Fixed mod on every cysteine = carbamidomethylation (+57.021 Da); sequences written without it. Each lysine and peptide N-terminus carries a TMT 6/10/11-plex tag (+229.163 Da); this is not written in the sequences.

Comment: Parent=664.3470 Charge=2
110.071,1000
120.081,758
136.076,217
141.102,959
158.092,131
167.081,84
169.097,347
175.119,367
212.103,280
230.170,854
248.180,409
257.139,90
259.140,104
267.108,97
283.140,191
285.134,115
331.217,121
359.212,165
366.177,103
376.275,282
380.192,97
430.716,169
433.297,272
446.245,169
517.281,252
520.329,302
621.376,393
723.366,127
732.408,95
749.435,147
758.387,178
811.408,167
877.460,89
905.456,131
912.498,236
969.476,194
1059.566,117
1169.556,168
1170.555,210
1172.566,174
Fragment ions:
- 175.12: y1 +R
- 811.41: y7
- 969.48: y9 +SA
- 359.21: b1 +E
- 446.25: b2 +S
- 517.28: b3 +A
- 758.39: b6 +PGS
- 905.46: b7 +F
- 158.09: y1-17
- 259.14: y2-17
- 331.22: a1
- 877.46: a7
- 120.08: Imm-F
- 230.17: whole tag
Proposed peptides:
1) ESAPGSFFTR, 99%
Mods: only the fixed ones; Formula: C57[13C]4H91N14[15N]O18; Error: +1.8 ppm; Matched intensity: 36%; Backbone bonds with an ion: 6 of 9; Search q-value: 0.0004; From protein: FAD-dependent oxidoreductase domain-containing protein 2 (Foxred2, Q3USW5); Precursor neutral mass: 1326.679 Da; Residues the ladder does not order: P4-S6, F8-T9

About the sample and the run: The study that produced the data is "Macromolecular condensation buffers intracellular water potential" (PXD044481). Derived from Mus musculus. Sample details: material: primary lung fibroblasts; tmt channels: control, hypoosmotic, hyperosmotic, low temperature, high temperature (duplicates) mixed in one run. Protein digestion was performed with trypsin. These are HCD spectra acquired on Q Exactive.